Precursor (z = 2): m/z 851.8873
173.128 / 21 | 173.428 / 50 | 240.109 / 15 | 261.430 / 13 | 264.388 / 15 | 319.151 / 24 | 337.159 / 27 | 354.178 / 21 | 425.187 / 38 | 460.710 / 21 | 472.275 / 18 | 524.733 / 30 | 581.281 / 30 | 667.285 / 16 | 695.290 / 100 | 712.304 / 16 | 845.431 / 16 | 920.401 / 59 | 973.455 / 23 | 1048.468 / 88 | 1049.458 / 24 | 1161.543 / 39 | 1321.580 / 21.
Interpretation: HAQPTC[Carbamidomethyl]PGAQLC[Carbamidomethyl]TVY 99%
Modified residues: carbamidomethylation on C6 and carbamidomethylation on C12
Formula: C72H111N21O23S2
Intensity explained: 69%
Bonds covered: 7 of 14
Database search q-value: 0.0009
From protein: Fatty acid synthase (FASN, P49327)
Position in protein: 1553-1567
Neutral mass: 1701.760 Da
Peptide ends: one end was not made by the enzyme
Stretches of unproven order: H1-Q3, P4-C6, P7-G8, T13-Y15
Marked peaks:
b6	695.290
b10	1048.468
b9	920.401
b11	1161.543
b8^2+	425.187
b10^2+	524.733
b11^2+	581.281
b3	337.159
b3-H2O	319.151
int PGAQ	354.178
b9^2+	460.710
b12	1321.580

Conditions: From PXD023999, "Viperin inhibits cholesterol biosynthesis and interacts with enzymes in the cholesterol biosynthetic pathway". The biological source of the sample is Homo sapiens. The sample: strain: HEK293T; material: cells; genotype: 3x-FLAG empty vector; treatment: anti-FLAG pull-down; extract: anti-FLAG immunoprecipitation. The sample was digested using trypsin. Fragmentation by HCD; spectra measured on Orbitrap Fusion.